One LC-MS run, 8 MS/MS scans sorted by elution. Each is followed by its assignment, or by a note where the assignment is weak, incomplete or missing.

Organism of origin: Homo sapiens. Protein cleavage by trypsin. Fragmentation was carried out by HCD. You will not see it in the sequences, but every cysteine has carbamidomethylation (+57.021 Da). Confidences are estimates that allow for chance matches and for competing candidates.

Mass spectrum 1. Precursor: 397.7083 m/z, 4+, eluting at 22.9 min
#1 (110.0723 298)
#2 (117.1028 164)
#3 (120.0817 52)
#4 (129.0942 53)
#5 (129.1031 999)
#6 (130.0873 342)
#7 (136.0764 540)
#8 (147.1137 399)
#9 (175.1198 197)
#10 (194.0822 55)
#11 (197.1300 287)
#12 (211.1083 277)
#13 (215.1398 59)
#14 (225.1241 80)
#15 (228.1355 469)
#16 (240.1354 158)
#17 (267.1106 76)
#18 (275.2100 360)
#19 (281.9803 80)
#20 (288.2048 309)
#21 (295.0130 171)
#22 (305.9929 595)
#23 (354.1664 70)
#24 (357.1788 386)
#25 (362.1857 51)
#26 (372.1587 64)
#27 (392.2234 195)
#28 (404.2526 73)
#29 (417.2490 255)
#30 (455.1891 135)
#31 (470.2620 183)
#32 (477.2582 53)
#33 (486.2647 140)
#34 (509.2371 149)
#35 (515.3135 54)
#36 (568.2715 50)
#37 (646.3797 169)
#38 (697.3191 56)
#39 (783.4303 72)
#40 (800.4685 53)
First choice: VQELM[Oxidation]STHELEKK (confident, 99%)
Species: Homo sapiens
Ion assignments: H immonium 110.0723, y1-18 129.1031, y1-17 130.0873, y1 147.1137, b2-17 211.1083, b2 228.1355, internal HE 267.1106, y2 275.2100, b3 357.1788, y6^2+ 392.2234, y3 404.2526, internal STHE 455.1891, b4 470.2620, y8-18^2+ 477.2582, y8^2+ 486.2647, internal HELE 509.2371, y5 646.3797

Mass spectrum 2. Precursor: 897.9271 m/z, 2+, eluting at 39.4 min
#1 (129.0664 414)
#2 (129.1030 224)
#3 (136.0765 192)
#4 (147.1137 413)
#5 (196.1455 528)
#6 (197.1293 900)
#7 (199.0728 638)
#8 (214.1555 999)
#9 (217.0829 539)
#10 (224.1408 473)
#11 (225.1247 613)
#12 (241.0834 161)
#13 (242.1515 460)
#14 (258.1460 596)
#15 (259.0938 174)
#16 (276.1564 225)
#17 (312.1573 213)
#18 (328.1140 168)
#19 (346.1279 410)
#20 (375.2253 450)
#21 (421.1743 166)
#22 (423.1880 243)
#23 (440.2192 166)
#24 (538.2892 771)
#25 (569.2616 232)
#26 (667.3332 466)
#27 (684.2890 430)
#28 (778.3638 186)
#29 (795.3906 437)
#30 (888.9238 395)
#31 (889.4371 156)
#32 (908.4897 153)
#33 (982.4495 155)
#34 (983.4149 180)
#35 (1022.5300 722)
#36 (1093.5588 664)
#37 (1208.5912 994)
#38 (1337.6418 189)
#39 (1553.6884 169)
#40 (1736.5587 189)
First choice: QLSEEN[Deamidated]ANLQEYVEK (confident, 99%)
Species: Homo sapiens
Ion assignments: y1-18 129.1030, Y immonium 136.0765, y1 147.1137, internal SE-18 199.0728, a2 214.1555, internal SE 217.0829, b2-18 224.1408, b2-17 225.1247, internal EE-18 241.0834, b2 242.1515, y2-18 258.1460, internal EE 259.0938, y2 276.1564, b3-17 312.1573, internal SEE-18 328.1140, internal SEE 346.1279, y3 375.2253, internal QEY 421.1743, b4-18 440.2192, y4 538.2892, b5-18 569.2616, y5 667.3332, b6-18 684.2890, y6-17 778.3638, y6 795.3906, precursor-18^2+ 888.9238, y7 908.4897, b9-18 982.4495, y8 1022.5300, y9 1093.5588, y10 1208.5912, y11 1337.6418, y13 1553.6884

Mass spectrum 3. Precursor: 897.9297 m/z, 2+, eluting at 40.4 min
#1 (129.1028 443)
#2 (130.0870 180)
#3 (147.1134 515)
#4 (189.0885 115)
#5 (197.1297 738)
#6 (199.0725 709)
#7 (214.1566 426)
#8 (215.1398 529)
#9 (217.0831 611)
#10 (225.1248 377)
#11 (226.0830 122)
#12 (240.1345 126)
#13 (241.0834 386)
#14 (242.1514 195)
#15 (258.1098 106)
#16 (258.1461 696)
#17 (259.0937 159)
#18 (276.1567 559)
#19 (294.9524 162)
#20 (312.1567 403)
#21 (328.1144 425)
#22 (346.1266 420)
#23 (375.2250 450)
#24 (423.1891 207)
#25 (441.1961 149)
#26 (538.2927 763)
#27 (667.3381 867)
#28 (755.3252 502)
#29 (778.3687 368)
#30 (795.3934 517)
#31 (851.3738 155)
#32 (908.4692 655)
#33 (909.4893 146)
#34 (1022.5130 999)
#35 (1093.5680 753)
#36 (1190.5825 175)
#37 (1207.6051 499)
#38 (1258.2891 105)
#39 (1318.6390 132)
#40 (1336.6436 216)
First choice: Q[Deamidated]LSEENANLQEYVEK (possible, 50%); alternatively QLSEENANLQEYVEK selected as M+1 (possible, 45%)
The 1 Da shift has two readings: isotope or deamidation.
Species: Homo sapiens
Ion assignments (first sequence): y1-18 129.1028, y1-17 130.0870, y1 147.1134, internal SE-28 189.0885, internal SE-18 199.0725, internal LQ-28 214.1566, a2 215.1398, internal SE 217.0831, b2-18 225.1248, internal EE-18 241.0834, internal LQ 242.1514, internal QE 258.1098, y2-18 258.1461, internal EE 259.0937, y2 276.1567, b3-18 312.1567, internal SEE-18 328.1144, internal SEE 346.1266, y3 375.2250, b4-18 441.1961, y4 538.2927, y5 667.3381, b7-18 755.3252, y6-17 778.3687, y6 795.3934, y7 908.4692, y8 1022.5130, y9 1093.5680, y10-17 1190.5825, y10 1207.6051, y11-18 1318.6390, y11 1336.6436

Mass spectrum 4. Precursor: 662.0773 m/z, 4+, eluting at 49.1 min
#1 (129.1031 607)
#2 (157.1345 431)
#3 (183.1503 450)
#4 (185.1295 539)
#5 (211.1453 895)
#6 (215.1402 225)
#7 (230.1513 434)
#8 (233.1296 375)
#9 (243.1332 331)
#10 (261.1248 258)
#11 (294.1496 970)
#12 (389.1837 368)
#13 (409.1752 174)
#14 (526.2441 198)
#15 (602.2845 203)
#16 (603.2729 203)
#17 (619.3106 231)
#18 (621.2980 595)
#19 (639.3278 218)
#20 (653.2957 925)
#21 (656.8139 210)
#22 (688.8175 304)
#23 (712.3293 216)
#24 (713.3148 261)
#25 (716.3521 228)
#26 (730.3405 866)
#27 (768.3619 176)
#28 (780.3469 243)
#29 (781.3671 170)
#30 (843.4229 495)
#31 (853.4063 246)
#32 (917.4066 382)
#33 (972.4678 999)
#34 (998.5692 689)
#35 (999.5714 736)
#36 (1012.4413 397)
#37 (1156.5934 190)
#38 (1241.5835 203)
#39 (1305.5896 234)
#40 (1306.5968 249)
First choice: KNTEEQLEIALAPYQHLEEDM[Oxidation]K (confident, 99%)
Species: Homo sapiens
Ion assignments: y1-18 129.1031, internal IA-28 157.1345, internal IA 185.1295, internal LE-28 215.1402, y2-64 230.1513, internal PY-28 233.1296, internal LE 243.1332, internal PY 261.1248, y2 294.1496, internal PYQ 389.1837, y3 409.1752, internal PYQH 526.2441, b5 602.2845, y10-64^2+ 621.2980, y16^3+ 639.3278, y10^2+ 653.2957, y11-64^2+ 656.8139, y11^2+ 688.8175, b6-18 712.3293, b6-17 713.3148, y6-64 716.3521, b6 730.3405, y6 780.3469, b7 843.4229, y7-64 853.4063, y7 917.4066, b8 972.4678, b10 1156.5934, b21-17^2+ 1241.5835, y10 1305.5896, y10 isotope 1306.5968

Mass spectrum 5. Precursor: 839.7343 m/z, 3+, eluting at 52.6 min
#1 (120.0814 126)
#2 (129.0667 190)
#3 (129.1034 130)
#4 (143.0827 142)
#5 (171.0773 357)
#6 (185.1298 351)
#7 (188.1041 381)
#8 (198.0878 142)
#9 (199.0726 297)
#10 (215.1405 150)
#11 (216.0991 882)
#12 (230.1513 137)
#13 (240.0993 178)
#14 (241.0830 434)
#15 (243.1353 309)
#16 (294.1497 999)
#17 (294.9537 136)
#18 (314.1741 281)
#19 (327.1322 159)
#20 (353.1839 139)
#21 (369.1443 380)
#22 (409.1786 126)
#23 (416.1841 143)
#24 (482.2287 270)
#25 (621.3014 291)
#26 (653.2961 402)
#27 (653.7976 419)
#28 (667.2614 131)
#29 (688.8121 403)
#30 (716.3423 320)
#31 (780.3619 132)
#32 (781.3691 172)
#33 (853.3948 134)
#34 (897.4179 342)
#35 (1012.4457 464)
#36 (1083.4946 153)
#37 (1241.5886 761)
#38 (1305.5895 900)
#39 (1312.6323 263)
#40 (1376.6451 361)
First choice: NTEEQLEIALAPYQHLEEDM[Oxidation]K (probable, 90%)
Species: Homo sapiens
Ion assignments: y1-18 129.1034, a2 188.1041, b2-18 198.0878, b2-17 199.0726, b2 216.0991, y2-64 230.1513, y2 294.1497, internal EIA 314.1741, b3-18 327.1322, y3 409.1786, y10-64^2+ 621.3014, y10^2+ 653.2961, y10^2+ isotope 653.7976, y5 667.2614, y11^2+ 688.8121, y6 780.3619, y10-64 1241.5886, y10 1305.5895, y11-64 1312.6323, y11 1376.6451

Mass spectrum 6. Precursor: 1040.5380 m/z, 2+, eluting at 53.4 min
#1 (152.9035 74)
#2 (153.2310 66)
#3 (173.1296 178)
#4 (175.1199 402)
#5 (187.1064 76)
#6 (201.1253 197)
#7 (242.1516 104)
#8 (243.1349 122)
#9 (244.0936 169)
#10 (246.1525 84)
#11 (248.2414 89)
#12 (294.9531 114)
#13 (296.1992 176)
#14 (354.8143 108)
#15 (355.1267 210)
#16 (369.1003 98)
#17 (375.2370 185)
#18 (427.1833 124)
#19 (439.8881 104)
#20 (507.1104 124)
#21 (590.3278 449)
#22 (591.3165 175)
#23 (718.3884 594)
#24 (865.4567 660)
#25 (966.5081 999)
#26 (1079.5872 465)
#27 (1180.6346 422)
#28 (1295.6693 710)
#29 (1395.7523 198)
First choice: LSLQ[Deamidated]DQVDTLTFQSQSLR (possible, 60%); alternatively LSLQDQ[Deamidated]VDTLTFQSQSLR (unlikely, 30%); alternatively LSLQDQVDTLTFQSQSLR selected as M+1 (unlikely, 10%)
Species: Homo sapiens
Ion assignments (first sequence): a2 173.1296, y1 175.1199, b2 201.1253, internal LQ[Deamidated] 243.1349, internal DQ 244.0936, b3-18 296.1992, y3 375.2370, y5 590.3278, y6 718.3884, y7 865.4567, y8 966.5081, y9 1079.5872, y10 1180.6346, y11 1295.6693

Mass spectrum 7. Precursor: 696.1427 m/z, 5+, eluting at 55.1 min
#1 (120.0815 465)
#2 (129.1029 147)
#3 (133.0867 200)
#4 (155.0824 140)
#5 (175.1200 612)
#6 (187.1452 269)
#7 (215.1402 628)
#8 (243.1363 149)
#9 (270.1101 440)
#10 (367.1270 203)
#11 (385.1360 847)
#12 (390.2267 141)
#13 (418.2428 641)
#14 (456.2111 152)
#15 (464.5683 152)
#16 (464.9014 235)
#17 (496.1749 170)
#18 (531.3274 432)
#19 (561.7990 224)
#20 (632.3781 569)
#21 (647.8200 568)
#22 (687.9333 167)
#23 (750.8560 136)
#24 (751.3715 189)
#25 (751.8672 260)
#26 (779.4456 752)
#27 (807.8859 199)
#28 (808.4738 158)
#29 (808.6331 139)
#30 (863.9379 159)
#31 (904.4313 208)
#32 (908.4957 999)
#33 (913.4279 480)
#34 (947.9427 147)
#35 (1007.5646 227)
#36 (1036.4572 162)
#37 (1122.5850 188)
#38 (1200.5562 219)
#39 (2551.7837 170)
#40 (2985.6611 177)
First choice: EIFFHYSEFKGDLETLQPGDDVEFTIKDR selected as M+1 (probable, 90%)
Species: Homo sapiens
Ion assignments: F immonium 120.0815, internal PG 155.0824, y1 175.1200, a2 215.1402, b2 243.1363, internal PGD 270.1101, internal PGDD 385.1360, y6^2+ 390.2267, y3 418.2428, y12^3+ 464.5683, y12^3+ isotope 464.9014, y4 531.3274, y9^2+ 561.7990, y5 632.3781, y11^2+ 647.8200, b12^2+ 750.8560, y13-18^2+ 751.3715, y13-17^2+ 751.8672, y6 779.4456, y7 908.4957, b15-18^2+ 913.4279, y8 1007.5646, y9 1122.5850, b9 1200.5562

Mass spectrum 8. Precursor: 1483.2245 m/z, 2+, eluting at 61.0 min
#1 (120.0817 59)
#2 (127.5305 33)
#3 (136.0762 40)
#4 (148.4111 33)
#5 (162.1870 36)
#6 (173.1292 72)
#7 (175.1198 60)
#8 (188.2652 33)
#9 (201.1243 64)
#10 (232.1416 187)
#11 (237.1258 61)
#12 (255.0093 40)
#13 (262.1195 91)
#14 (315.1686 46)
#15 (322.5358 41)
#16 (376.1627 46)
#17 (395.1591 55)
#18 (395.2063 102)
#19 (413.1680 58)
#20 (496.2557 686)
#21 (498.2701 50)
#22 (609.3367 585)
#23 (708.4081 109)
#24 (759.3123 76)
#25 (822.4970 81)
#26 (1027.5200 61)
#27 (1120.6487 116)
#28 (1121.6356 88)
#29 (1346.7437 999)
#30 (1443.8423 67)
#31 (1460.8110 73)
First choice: SLNFNM[Oxidation]SVSSMEYIPEGEILVITYGR (possible, 50%); alternatively SLNFNMSVSSM[Oxidation]EYIPEGEILVITYGR (possible, 40%)
The fragments leave the site open.
Species: Homo sapiens
Ion assignments (first sequence): F immonium 120.0817, Y immonium 136.0762, a2 173.1292, y1 175.1198, b2 201.1243, y2 232.1416, internal NF 262.1195, b3 315.1686, internal NFN 376.1627, y3 395.2063, internal PEGE 413.1680, y4 496.2557, y5 609.3367, y6 708.4081, y10 1120.6487, y12 1346.7437